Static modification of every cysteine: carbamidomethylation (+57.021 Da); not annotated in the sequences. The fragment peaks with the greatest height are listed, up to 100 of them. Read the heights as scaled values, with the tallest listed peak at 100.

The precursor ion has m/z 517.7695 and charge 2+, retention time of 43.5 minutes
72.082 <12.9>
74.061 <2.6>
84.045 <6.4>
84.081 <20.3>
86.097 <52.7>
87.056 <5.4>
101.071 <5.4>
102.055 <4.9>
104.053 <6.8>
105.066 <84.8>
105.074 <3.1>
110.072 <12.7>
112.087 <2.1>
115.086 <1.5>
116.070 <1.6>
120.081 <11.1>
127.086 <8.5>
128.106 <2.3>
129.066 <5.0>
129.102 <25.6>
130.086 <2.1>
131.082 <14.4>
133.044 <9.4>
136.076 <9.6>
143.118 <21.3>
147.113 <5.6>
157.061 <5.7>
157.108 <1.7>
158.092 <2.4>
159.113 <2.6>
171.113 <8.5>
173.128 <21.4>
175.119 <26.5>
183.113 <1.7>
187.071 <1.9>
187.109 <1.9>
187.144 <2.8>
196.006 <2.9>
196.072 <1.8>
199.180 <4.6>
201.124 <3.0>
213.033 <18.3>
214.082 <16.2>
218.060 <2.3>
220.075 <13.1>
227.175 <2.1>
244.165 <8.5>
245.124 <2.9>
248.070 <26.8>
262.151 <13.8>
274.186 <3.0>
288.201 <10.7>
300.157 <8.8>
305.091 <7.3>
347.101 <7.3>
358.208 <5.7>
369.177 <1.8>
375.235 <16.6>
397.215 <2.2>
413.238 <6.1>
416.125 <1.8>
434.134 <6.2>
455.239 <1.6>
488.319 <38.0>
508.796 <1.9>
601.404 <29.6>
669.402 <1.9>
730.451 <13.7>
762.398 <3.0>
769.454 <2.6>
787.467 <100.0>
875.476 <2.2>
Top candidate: SCGEILLSR
Estimated confidence: 0.99
Mods: only the fixed ones; Elemental formula: C42H75N13O15S; Calculated mass: 1033.5226 Da; Source protein: Septin (DPMN_013762, A0A9D4N610); Position in protein: 52-60; Protein's organism: Dreissena polymorpha; Order not shown by the fragments: S1-C2
Peak annotations: 787.467 is y7, 86.097 is immonium L/I, 488.319 is y4, 601.404 is y5, 248.070 is b2, 175.119 is y1, 173.128 is internal LS-CO, 375.235 is y3, 262.151 is y2, 730.451 is y6, 220.075 is a2, 133.044 is immonium C(cam), 300.157 is internal GEI, 347.101 is internal CGE, 305.091 is b3, 84.045 is immonium E-H2O, 434.134 is b4, 413.238 is internal GEIL, 358.208 is y3-NH3, 102.055 is immonium E, 199.180 is internal IL-CO, 201.124 is internal LS, 245.124 is y2-NH3, 769.454 is y7-H2O, 158.092 is y1-NH3, 218.060 is internal CG, 227.175 is internal IL, 112.087 is immonium R-NH3, 187.071 is internal GE, 416.125 is b4-H2O, 183.113 is internal LS-H2O, 157.108 is y1-H2O

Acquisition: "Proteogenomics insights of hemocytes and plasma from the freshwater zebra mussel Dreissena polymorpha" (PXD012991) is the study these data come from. Sample origin: Dreissena polymorpha. Peptides were produced with trypsin as the protease. Data acquired on Q Exactive.